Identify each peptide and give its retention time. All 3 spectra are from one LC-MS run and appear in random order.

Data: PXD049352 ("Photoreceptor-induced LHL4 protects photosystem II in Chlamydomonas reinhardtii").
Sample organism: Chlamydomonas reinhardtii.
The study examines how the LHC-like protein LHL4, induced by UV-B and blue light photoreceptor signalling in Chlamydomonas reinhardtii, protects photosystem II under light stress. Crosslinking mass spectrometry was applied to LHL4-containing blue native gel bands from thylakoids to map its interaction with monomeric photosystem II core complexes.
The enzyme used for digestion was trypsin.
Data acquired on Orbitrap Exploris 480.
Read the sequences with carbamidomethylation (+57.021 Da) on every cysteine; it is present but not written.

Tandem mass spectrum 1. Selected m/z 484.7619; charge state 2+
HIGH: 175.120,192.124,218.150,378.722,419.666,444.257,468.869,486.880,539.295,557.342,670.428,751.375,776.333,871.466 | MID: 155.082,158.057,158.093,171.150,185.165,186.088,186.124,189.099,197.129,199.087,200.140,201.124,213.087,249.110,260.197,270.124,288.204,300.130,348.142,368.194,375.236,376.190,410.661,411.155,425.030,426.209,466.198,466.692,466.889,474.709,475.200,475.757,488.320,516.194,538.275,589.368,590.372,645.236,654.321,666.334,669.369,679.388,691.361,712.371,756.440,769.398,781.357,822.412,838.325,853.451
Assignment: PDGRLPDAK
Est. probability: 99%
What each peak is: 200.140 y(2)-H2O | 201.124 y(2)-NH3 | 213.087 b(2) | 218.150 y(2) | 376.190 b(7)++ | 378.722 y(7)++ | 426.209 b(4) | 475.757 prec-H2O++ | 539.295 b(5) | 751.375 b(7) | 756.440 y(7) | 822.412 b(8) | 853.451 y(8)-H2O | 871.466 y(8)
Elution time: 35.9 minutes

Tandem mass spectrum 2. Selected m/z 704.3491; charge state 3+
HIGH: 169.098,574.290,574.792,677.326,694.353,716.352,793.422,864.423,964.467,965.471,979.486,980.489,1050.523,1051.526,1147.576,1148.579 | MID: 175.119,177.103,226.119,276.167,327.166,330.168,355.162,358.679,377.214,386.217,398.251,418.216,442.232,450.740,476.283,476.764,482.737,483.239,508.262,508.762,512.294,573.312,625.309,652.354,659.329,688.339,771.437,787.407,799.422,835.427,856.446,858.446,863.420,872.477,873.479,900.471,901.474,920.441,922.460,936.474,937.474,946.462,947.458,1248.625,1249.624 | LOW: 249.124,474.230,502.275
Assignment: RLQNM(ox)GFTPAGEVW(diox)VTTR
Est. probability: 90%
What each peak is: 169.098 int. PA | 175.119 y(1) | 226.119 int. PAG | 249.124 int. FT | 276.167 y(2) | 327.166 int. TPAG | 330.168 b(5)++ | 355.162 int. PAGE | 358.679 b(6)++ | 377.214 y(3) | 398.251 b(3) | 476.283 y(4) | 482.737 b(8)++ | 483.239 b(8)++ iso1 | 512.294 b(4) | 574.290 y(10)++ | 574.792 y(10)++ iso1 | 652.354 b(6)-CH4SO | 659.329 b(5) | 677.326 y(5)-NH3 | 694.353 y(5) | 716.352 b(6) | 793.422 y(6) | 799.422 b(7)-CH4SO | 835.427 a(7) | 863.420 b(7) | 864.423 b(7) iso1 | 900.471 b(8)-CH4SO | 922.460 y(7) | 936.474 a(8) | 937.474 a(8) iso1 | 946.462 b(8)-H2O | 964.467 b(8) | 965.471 b(8) iso1 | 979.486 y(8) | 980.489 y(8) iso1 | 1050.523 y(9) | 1051.526 y(9) iso1 | 1147.576 y(10) | 1148.579 y(10) iso1 | 1248.625 y(11) | 1249.624 y(11) iso1
Elution time: 64.3 minutes

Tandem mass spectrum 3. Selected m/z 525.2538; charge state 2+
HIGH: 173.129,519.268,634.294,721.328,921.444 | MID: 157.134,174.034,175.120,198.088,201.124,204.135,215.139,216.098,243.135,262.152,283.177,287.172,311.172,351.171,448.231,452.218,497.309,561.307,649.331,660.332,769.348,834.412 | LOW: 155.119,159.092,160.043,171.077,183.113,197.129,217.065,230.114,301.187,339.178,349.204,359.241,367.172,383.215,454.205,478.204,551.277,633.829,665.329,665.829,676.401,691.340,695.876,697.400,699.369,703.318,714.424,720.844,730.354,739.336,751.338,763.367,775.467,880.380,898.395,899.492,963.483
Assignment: GASLSDAWSR
Est. probability: 99%
What each peak is: 159.092 immonium W | 173.129 int. SL-CO | 175.120 y(1) | 183.113 int. SL-H2O | 198.088 b(3)-H2O | 201.124 int. SL | 216.098 b(3) | 262.152 y(2) | 311.172 b(4)-H2O | 448.231 y(3) | 452.218 y(8)-H2O++ | 519.268 y(4) | 634.294 y(5) | 703.318 y(6)-H2O | 721.328 y(6) | 834.412 y(7) | 921.444 y(8)
Elution time: 46.1 minutes